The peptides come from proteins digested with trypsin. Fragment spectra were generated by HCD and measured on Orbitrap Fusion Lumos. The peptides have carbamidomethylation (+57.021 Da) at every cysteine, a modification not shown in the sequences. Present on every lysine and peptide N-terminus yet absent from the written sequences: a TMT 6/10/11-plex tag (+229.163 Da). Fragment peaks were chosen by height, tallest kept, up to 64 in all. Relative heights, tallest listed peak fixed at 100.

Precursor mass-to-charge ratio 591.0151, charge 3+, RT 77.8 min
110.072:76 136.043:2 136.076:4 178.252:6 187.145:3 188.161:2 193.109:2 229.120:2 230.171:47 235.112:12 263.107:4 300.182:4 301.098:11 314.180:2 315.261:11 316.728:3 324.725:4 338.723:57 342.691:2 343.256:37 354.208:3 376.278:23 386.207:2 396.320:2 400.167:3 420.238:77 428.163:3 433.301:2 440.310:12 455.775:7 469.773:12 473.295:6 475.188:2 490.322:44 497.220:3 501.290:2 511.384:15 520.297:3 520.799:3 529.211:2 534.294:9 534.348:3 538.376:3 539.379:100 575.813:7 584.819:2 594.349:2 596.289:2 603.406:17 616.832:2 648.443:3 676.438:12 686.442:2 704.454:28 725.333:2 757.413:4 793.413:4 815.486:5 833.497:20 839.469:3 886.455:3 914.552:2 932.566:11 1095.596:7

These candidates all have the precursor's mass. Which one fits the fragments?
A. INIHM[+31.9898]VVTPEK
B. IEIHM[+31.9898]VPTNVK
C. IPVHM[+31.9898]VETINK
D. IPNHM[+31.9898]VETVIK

Select C (IPVHM[+31.9898]VETINK).

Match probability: 0.90
Fragment matches:
110.07	immonium H
229.12	internal-VE
230.17	whole tag
235.11	internal-M[+31.9898]V-CO
263.11	internal-M[+31.9898]V
301.10	internal-HM[+31.9898]
315.26	a1
338.72	b4^2
343.26	b1
376.28	y1
400.17	internal-VHM[+31.9898]
420.24	b5^2
440.31	b2
469.77	b6^2
473.30	y2-NH3
490.32	y2
497.22	internal-PVHM[+31.9898]
511.38	a3
529.21	internal-HM[+31.9898]VE
534.29	b7^2
539.38	b3
575.81	b8-H2O^2
584.82	b8^2
596.29	internal-PVHM[+31.9898]V
603.41	y3
616.83	y8^2
648.44	a4
676.44	b4
686.44	y4-H2O
704.45	y4
725.33	internal-PVHM[+31.9898]VE
815.49	y5-H2O
833.50	y5
839.47	b5
914.55	y6-H2O
932.57	y6
1095.60	y7